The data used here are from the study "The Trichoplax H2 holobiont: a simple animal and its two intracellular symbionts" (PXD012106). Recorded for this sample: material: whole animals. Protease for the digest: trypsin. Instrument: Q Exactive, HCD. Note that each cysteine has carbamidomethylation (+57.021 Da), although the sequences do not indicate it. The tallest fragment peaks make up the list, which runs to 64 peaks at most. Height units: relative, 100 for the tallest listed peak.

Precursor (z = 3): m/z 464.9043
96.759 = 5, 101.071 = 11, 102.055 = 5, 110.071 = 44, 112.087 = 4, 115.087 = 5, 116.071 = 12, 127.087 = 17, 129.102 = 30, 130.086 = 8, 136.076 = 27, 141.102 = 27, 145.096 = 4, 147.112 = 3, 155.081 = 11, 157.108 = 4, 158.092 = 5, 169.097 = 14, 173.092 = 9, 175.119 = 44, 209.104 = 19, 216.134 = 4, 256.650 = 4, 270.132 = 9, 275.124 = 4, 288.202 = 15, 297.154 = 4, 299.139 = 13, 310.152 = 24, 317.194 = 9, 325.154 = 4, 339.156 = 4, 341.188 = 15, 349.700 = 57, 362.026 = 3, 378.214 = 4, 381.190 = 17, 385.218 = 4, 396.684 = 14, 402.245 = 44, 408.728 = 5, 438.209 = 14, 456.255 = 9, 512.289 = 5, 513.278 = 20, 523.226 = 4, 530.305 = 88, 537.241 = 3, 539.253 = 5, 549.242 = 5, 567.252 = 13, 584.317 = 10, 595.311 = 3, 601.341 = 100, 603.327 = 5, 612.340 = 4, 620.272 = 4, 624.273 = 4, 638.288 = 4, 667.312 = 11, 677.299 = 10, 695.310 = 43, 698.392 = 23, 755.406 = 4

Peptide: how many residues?
The peptide is 14 residues long.

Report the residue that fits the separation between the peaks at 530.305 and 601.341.
The step is 71.036; alanine (A) has residue mass 71.037 and matches it.

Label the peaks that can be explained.
  175.119 y_1 +R
  288.202 y_2 +I
  402.245 y_3 +N
  530.305 y_4 +Q
  601.341 y_5 +A
  698.392 y_6 +P
  349.700 y_6²⁺
  378.214 y_7²⁺ +G
  173.092 b_2 +TA
  310.152 b_3 +H
  381.190 b_4 +A
  438.209 b_5 +G
  567.252 b_6 +E
  638.288 b_7 +A
  695.310 b_8 +G
  396.684 b_9²⁺ +P
  157.108 y_1-H2O
  158.092 y_1-NH3
  385.218 y_3-NH3
  513.278 y_4-NH3
  584.317 y_5-NH3
  341.188 y_6-NH3²⁺
  155.081 b_2-H2O
  549.242 b_6-H2O
  275.124 b_6-H2O²⁺
  620.272 b_7-H2O
  677.299 b_8-H2O
  339.156 b_8-H2O²⁺
  145.096 a_2
  539.253 a_6
  667.312 a_8
  141.102 internal PA-CO
  169.097 internal PA
  209.104 internal AH
  297.154 internal PAQ
  101.071 imm Q
  102.055 imm E
  110.071 imm H
  112.087 imm R-NH3

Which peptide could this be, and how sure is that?
1. TAHAGEAGPAQNIR | 99%

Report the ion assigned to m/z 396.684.
Identity of m/z 396.684: b_9²⁺ - the first 9 residues (TAHAGEAGP), charge 2+.

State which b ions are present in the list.
b2, b3, b4, b5, b6, b7, b8 and b9.